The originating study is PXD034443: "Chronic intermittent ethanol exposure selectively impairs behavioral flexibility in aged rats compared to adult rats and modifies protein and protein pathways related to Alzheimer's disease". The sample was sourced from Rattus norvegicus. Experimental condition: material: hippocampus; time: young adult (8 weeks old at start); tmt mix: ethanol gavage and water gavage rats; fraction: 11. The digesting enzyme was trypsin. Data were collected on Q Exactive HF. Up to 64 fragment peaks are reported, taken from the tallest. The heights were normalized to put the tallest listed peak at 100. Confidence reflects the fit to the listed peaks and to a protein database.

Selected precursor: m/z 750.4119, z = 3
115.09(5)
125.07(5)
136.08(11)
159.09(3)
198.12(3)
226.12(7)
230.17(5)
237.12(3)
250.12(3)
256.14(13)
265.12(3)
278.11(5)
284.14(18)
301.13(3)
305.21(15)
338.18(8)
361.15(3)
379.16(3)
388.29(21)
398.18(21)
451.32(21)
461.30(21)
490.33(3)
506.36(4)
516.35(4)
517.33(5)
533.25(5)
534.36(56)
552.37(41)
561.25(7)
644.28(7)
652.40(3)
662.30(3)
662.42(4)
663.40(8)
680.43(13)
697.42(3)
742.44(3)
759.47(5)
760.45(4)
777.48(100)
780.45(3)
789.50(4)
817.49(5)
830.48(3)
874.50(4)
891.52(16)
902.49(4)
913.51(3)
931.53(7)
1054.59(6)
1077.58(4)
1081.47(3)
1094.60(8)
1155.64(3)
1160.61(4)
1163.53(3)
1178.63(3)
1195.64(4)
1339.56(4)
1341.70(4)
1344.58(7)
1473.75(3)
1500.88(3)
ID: TK[TMTpro]PWNYTYNPQTK[TMTpro] - confident
Modifications: a TMTpro tag on K2 and a TMTpro tag on K13
Formula: C92[13C]14H159N21[15N]4O28
Theoretical neutral mass: 2248.2137 Da
Mass error: +0.1 ppm
Share of listed intensity explained: 77%
Source protein: Glycogenin-1 (Gyg1, O08730)
Species: Rattus norvegicus
Neutral mass: 2248.214 Da
Order taken from the database: T1-K2, P3-W4
Explained peaks: Y immonium at 136.08, W immonium at 159.09, internal PQ-CO at 198.12, internal PQ at 226.12, internal YT-CO at 237.12, internal NY-CO at 250.12, internal PW-CO at 256.14, internal YT at 265.12, internal NY at 278.11, internal PW at 284.14, internal WN at 301.13, whole tag at 305.21, internal NYT-H2O at 361.15, internal NYT at 379.16, internal PWN at 398.18, y(1) at 451.32, a(2) at 506.36, b(2)-H2O at 516.35, b(2)-NH3 at 517.33, b(2) at 534.36, y(2) at 552.37, internal PWNY at 561.25, internal PWNYT at 662.30, y(3)-H2O at 662.42, y(3)-NH3 at 663.40, y(3) at 680.43, y(4)-H2O at 759.47, y(4)-NH3 at 760.45, y(4) at 777.48, a(4) at 789.50, b(4) at 817.49, internal K[TMTpro]PWN at 830.48, y(5)-NH3 at 874.50, y(5) at 891.52, b(5) at 931.53, y(6) at 1054.59, b(6) at 1094.60, y(7) at 1155.64, b(7) at 1195.64